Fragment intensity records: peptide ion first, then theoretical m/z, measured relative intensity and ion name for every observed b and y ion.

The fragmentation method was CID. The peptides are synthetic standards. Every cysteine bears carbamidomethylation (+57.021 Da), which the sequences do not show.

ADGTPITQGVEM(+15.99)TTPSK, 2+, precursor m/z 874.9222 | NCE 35
331.198	14	y3
345.140	3	b4
432.245	5	y4
533.293	3	y5
555.277	5	b6
597.787	2	y11++
656.325	2	b7
680.328	6	y6
702.856	100	y13++
753.379	5	y14++
781.890	8	y15++
784.384	7	b8
809.371	14	y7
839.404	2	y16++
841.405	2	b9
908.439	4	y8
940.473	4	b10
965.461	34	y9
1069.516	2	b11
1093.519	12	y10
1194.567	35	y11
1216.551	2	b12
1307.651	3	y12
1317.599	3	b13
1404.704	29	y13
1418.647	9	b14

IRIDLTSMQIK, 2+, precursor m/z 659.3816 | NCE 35
260.197	15	y2
270.192	5	b2
383.277	2	b3
388.255	4	y3
400.237	2	b7++
410.733	3	y7++
465.758	5	b8++
498.303	50	b4
519.296	7	y4
529.787	9	b9++
586.329	7	b10++
602.840	82	y10++
606.328	11	y5
611.388	16	b5
707.376	11	y6
712.435	21	b6
799.467	31	b7
820.460	43	y7
930.508	31	b8
935.487	8	y8
1048.571	19	y9
1058.566	100	b9
1171.650	58	b10

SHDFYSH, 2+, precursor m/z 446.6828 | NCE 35
156.077	21	y1
225.098	80	b2
243.109	11	y2
340.125	16	b3
369.148	3	b6++
403.167	40	y6++
406.172	9	y3
487.194	6	b4
553.241	22	y4
650.257	15	b5
668.267	100	y5
737.289	20	b6

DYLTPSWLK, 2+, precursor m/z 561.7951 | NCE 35
260.197	5	y2
279.098	54	b2
315.684	1	y5++
366.208	1	y6++
392.182	40	b3
422.750	5	y7++
446.276	3	y3
493.229	55	b4
504.282	7	y8++
533.308	33	y4
590.282	1	b5
630.361	87	y5
677.314	3	b6
731.409	100	y6
844.493	87	y7
863.393	6	b7
976.477	7	b8

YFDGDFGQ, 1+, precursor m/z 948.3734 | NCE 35
311.139	9	b2
351.166	8	y3
426.166	8	b3
466.193	6	y4
483.187	10	b4
523.215	12	y5
598.214	73	b5
638.242	39	y6
745.283	100	b6
785.310	6	y7
802.304	88	b7

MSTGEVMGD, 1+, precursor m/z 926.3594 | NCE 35
322.107	5	y3
377.149	2	b4
421.175	15	y4
506.192	15	b5
550.218	4	y5
605.260	93	b6
607.239	14	y6
708.287	63	y7
736.300	100	b7
793.322	58	b8
795.319	13	y8